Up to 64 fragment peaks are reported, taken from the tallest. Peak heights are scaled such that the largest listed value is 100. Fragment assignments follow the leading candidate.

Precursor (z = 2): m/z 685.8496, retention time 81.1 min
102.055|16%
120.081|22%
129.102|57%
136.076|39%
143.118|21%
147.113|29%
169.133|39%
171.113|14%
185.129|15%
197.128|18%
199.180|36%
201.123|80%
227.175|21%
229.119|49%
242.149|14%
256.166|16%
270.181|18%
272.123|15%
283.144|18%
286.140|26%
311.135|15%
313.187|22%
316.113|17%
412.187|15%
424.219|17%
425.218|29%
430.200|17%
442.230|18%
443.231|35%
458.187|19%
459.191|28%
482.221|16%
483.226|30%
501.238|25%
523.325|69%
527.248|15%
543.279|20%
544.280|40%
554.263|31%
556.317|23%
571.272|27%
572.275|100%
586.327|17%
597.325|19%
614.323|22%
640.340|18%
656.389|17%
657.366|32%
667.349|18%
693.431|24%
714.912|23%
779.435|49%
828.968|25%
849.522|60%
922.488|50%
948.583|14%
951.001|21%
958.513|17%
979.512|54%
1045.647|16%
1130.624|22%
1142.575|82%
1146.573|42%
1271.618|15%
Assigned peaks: y1 147.113; y8 922.488; y9++ 543.279; y10 1142.575; y11 1271.618; b2 229.119; b3 286.140; y1-H2O 129.102; a2 201.123; E immonium 102.055; Y immonium 136.076
Suggested sequence: VEGYGDYIDLVK
Certainty: fairly confident
Next best: none close
PTMs: none
Calculated monoisotopic mass: 1369.6765 Da
Intensity explained: 25%
Bond coverage: 5 of 11
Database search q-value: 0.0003
Taxon: Bacteroides intestinalis
Observed mass: 1369.685 Da
Order not shown by the fragments: G5-V11

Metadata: Protein cleavage by trypsin. Instrument = Orbitrap Exploris 480; fragmentation = HCD.